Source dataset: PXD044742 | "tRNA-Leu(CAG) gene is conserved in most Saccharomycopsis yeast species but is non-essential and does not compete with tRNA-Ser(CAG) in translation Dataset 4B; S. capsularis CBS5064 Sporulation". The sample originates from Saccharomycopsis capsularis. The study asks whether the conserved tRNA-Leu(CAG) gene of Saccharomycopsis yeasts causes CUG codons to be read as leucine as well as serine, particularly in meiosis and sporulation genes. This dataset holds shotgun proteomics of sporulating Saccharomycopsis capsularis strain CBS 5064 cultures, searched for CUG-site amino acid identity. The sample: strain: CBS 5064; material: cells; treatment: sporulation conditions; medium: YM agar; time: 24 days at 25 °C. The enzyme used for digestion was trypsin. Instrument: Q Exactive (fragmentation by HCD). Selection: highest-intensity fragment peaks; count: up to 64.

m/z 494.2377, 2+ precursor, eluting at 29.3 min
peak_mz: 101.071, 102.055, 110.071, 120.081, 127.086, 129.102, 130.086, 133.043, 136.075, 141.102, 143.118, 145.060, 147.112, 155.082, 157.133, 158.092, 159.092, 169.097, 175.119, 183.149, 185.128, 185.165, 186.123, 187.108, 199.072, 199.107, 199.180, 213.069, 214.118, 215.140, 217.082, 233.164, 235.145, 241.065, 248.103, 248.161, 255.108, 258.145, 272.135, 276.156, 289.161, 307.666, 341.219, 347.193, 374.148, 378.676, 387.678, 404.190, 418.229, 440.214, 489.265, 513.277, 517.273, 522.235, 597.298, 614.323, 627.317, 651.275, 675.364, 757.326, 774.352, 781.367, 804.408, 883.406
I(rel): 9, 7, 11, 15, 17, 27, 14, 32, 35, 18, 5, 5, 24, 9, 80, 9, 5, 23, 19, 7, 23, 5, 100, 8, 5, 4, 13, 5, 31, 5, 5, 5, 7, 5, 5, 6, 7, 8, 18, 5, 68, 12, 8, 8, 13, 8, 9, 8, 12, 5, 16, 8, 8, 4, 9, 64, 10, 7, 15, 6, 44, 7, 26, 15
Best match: NVC(+57.02)PLDNR, very high
Modifications: carbamidomethylation on C3
Bond coverage: 6 of 7
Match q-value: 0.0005
Protein: SCF ubiquitin ligase complex subunit (DASC09_040230, A0AAV5QPI7)
Residues: 111-118
Residues the ladder does not order: N1-V2
What each peak is: 133.043 is imm C(cam), 158.092 is y1-NH3, 175.119 is y1, 186.123 is a2, 214.118 is b2, 272.135 is y2-NH3, 289.161 is y2, 307.666 is y5^2, 374.148 is b3, 378.676 is y6-H2O^2, 387.678 is y6^2, 404.190 is y3, 440.214 is int(PLDN), 517.273 is y4, 597.298 is y5-NH3, 614.323 is y5, 757.326 is y6-NH3, 774.352 is y6